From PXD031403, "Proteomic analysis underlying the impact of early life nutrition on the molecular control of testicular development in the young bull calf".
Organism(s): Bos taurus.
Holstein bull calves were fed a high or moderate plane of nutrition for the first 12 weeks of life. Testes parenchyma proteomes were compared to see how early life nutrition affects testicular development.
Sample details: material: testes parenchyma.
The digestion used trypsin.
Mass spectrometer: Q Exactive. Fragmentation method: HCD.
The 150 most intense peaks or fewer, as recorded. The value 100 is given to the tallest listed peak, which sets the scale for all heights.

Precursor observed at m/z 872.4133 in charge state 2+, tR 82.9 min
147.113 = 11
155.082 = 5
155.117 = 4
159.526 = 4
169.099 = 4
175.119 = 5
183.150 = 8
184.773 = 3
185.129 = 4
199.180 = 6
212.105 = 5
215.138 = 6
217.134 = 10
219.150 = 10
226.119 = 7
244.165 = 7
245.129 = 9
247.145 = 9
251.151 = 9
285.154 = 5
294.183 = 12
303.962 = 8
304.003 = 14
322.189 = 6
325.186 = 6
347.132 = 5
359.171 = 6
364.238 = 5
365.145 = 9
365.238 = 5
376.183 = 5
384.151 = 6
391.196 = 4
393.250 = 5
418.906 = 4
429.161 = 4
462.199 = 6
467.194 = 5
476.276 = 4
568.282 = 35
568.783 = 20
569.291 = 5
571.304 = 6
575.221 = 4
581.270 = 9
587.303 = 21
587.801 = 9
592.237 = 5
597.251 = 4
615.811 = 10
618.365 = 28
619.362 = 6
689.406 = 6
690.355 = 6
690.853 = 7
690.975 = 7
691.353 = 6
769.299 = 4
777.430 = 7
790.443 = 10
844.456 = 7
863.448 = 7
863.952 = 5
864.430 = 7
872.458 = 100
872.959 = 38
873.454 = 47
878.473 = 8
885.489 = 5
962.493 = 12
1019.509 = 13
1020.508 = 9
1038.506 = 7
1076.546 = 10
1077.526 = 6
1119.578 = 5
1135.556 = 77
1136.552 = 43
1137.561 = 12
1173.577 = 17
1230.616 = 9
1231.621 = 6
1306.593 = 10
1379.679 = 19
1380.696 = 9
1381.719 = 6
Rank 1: YSNPFPC(+57.02)TGGEVIFR (confidence 99%)
Modifications: carbamidomethylation on C7
Backbone bonds with an ion: 8 of 14
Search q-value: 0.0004
Protein: Netrin-4 (NTN4, A0AAF6DLX2)
Protein positions: 185-199
Observed mass: 1742.812 Da
Stretches of unproven order: Y1-N3, G9-I13
Matched peaks: 175.119 y1, 322.189 y2, 347.132 b3-H2O, 359.171 internal-NPF, 365.145 b3, 462.199 b4, 568.282 y10(2+), 568.783 y10(2+) 13C, 592.237 b5-NH3, 777.430 y7, 878.473 y8, 1038.506 y9, 1135.556 y10, 1136.552 y10 13C, 1137.561 y10 13C2, 1379.679 y12
Further peaks fit a co-eluting peptide: VFEAMNSYDLGC(+57.02)GPGGGDTAPQVFK, charge 3, m/z 873.06; its peaks: 147.113 y1, 247.145 b2, 294.183 y2, 393.250 y3, 618.365 y5, 790.443 y7, 962.493 y9, 1230.616 y13